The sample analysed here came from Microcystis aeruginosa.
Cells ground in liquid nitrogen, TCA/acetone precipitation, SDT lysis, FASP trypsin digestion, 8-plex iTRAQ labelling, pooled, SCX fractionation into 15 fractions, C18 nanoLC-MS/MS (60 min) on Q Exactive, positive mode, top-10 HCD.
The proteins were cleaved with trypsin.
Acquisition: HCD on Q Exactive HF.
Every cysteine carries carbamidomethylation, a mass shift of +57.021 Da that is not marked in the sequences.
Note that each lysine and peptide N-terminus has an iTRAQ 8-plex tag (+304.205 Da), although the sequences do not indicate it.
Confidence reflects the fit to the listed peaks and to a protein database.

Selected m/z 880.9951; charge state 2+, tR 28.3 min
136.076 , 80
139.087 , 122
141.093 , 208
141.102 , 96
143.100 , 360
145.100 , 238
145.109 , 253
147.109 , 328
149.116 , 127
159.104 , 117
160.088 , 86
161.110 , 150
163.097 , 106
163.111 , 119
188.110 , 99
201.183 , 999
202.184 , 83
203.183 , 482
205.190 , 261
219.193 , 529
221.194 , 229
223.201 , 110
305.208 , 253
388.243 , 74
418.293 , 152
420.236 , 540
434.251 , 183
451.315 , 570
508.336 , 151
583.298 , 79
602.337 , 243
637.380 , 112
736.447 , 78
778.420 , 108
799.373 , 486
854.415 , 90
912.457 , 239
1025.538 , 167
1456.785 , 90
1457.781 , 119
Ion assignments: 451.315: y1 +K; 637.380: y3 +AD; 736.447: y4 +V; 420.236: b1 +D; 583.298: b2 +Y; 799.373: b4 +TN[+0.9840]; 912.457: b5 +I; 1025.538: b6 +I; 136.076: Imm-Y; 305.208: intact tag
Suggested sequence: DYTN[+0.9840]IIVADK, 0.98
Modifications: deamidation on N4
Formula: C65[13C]14H129N17[15N]2O25
Calculated mass: 1759.9817 Da
Error: -3.5 ppm
Share of listed intensity explained: 29%
Bond coverage: 7 of 9
Organism: Microcystis aeruginosa
Order taken from the database: T3-N4, A8-D9